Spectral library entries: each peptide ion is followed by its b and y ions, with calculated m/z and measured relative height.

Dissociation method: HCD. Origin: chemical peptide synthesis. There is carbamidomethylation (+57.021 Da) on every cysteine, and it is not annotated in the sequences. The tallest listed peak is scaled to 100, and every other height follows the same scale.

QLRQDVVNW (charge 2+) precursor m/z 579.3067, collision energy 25
205.097 28 [y1]
242.150 1 [b2]
319.140 58 [y2]
321.172 3 [b5++]
370.706 11 [b6++]
398.251 2 [b3]
418.208 6 [y3]
420.240 6 [b7++]
477.262 15 [b8++]
526.310 1 [b4]
641.337 12 [b5]
740.405 41 [b6]
839.473 100 [b7]
916.464 3 [y7]
953.516 45 [b8]
1029.548 1 [y8]

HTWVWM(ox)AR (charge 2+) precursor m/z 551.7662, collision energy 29
175.119 8 [y1]
239.114 100 [b2]
246.156 3 [y2]
393.191 4 [y3]
425.193 8 [b3]
483.237 1 [y7++]
524.262 7 [b4]
579.271 26 [y4]
678.339 34 [y5]
710.341 1 [b5]
857.376 1 [b6]
864.419 93 [y6]
928.413 1 [b7]
965.466 56 [y7]

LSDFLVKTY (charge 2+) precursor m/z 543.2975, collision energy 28
182.081 30 [y1]
201.123 70 [b2]
283.129 39 [y2]
312.192 1 [y5++]
316.150 51 [b3]
385.726 5 [y6++]
411.224 91 [y3]
443.239 1 [y7++]
452.761 2 [b8++]
463.219 42 [b4]
486.755 2 [y8++]
510.292 73 [y4]
576.303 20 [b5]
623.376 61 [y5]
675.371 15 [b6]
770.445 52 [y6]
803.466 3 [b7]
885.472 100 [y7]
904.514 23 [b8]
972.504 98 [y8]

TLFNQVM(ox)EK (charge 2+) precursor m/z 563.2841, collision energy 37
147.113 38 [y1]
215.139 100 [b2]
276.155 23 [y2]
423.191 85 [y3]
522.259 42 [y4]
650.318 14 [y5]
764.361 39 [y6]
911.429 43 [y7]

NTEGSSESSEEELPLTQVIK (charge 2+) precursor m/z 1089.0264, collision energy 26
147.113 5 [y1]
216.098 11 [b2]
260.197 7 [y2]
345.140 4 [b3]
359.265 8 [y3]
402.162 2 [b4]
487.324 7 [y4]
489.194 4 [b5]
588.372 10 [y5]
705.269 10 [b7]
792.301 6 [b8]
798.508 100 [y7]
911.592 24 [y8]
916.960 6 [y17++]
981.481 16 [y18++]
1008.375 5 [b10]
1032.005 4 [y19++]
1040.635 15 [y9]
1137.418 4 [b11]
1169.678 17 [y10]
1266.460 8 [b12]
1298.720 10 [y11]
1379.544 18 [b13]
1385.752 13 [y12]
1472.784 21 [y13]
1601.827 5 [y14]
1688.859 5 [y15]
1832.912 1 [y17]

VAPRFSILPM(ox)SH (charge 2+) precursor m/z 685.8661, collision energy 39
156.077 100 [y1]
171.113 4 [b2]
243.109 46 [y2]
268.166 1 [b3]
329.687 1 [b6++]
390.144 4 [y3]
424.267 7 [b4]
442.771 1 [b8++]
487.197 16 [y4]
491.298 1 [b9++]
571.335 2 [b5]
600.281 1 [y5]
600.813 1 [y10++]
658.367 11 [b6]
771.451 30 [b7]
884.535 44 [b8]
981.588 2 [b9]
1128.623 1 [b10]
1215.655 1 [b11]

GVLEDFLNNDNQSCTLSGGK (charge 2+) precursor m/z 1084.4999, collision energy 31
147.113 9 [y1]
157.097 12 [b2]
204.134 14 [y2]
261.156 52 [y3]
270.181 29 [b3]
348.188 100 [y4]
399.224 7 [b4]
461.272 33 [y5]
514.251 13 [b5]
562.320 34 [y6]
661.319 20 [b6]
697.802 1 [y13++]
722.350 30 [y7]
774.403 8 [b7]
809.382 58 [y8]
888.446 1 [b8]
937.441 18 [y9]
1002.489 1 [b9]
1051.484 29 [y10]
1166.511 27 [y11]
1280.554 36 [y12]
1394.596 56 [y13]
1507.681 24 [y14]
1654.749 8 [y15]
1769.776 6 [y16]

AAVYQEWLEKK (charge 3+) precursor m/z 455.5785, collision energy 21
138.108 1 [y2++]
143.081 14 [b2]
147.113 1 [y1]
242.150 4 [b3]
259.171 1 [y4++]
275.208 3 [y2]
352.211 1 [y5++]
404.250 1 [y3]
405.213 1 [b4]
416.732 1 [y6++]
480.761 5 [y7++]
517.334 2 [y4]
562.293 44 [y8++]
611.827 100 [y9++]
647.346 30 [y10++]
662.314 1 [b6]
703.414 2 [y5]
832.456 3 [y6]
848.394 1 [b7]
960.515 3 [y7]
1123.578 1 [y8]

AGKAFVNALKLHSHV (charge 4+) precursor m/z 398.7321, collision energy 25
110.071 8 [imm(H)]
118.086 4 [y1]
129.066 4 [b2]
238.137 3 [b5++]
240.122 2 [y4++]
255.145 16 [y2]
257.161 8 [b3]
287.671 3 [b6++]
296.664 3 [y5++]
302.184 6 [y8+++]
328.198 9 [b4]
340.198 7 [y9+++]
342.177 17 [y3]
344.692 6 [b7++]
360.711 13 [y6++]
373.221 3 [y10+++]
417.253 34 [y7++]
422.244 2 [y11+++]
452.772 64 [y8++]
475.266 85 [b5]
479.236 18 [y4]
488.621 6 [y13+++]
492.281 8 [b14+++]
507.628 42 [y14+++]
509.793 100 [y9++]
557.343 1 [b11++]
559.327 10 [y10++]
574.335 23 [b6]
592.320 23 [y5]
632.862 5 [y11++]
668.380 17 [y12++]
669.388 3 [b13++]
688.378 4 [b7]
720.415 15 [y6]
759.415 1 [b8]
833.499 5 [y7]
904.536 1 [y8]
1018.579 1 [y9]

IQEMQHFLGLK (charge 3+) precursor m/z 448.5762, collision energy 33
147.113 100 [y1]
242.150 30 [b2]
260.197 22 [y2]
289.189 1 [y5++]
317.218 68 [y3]
357.719 19 [y6++]
371.193 8 [b3]
384.179 2 [b6++]
421.748 5 [y7++]
430.302 52 [y4]
457.713 1 [b7++]
487.268 23 [y8++]
502.233 2 [b4]
551.789 17 [y9++]
577.371 64 [y5]
615.819 5 [y10++]
630.292 1 [b5]
714.430 62 [y6]
842.488 17 [y7]
914.419 2 [b7]
973.529 19 [y8]
1084.524 4 [b9]
1102.571 4 [y9]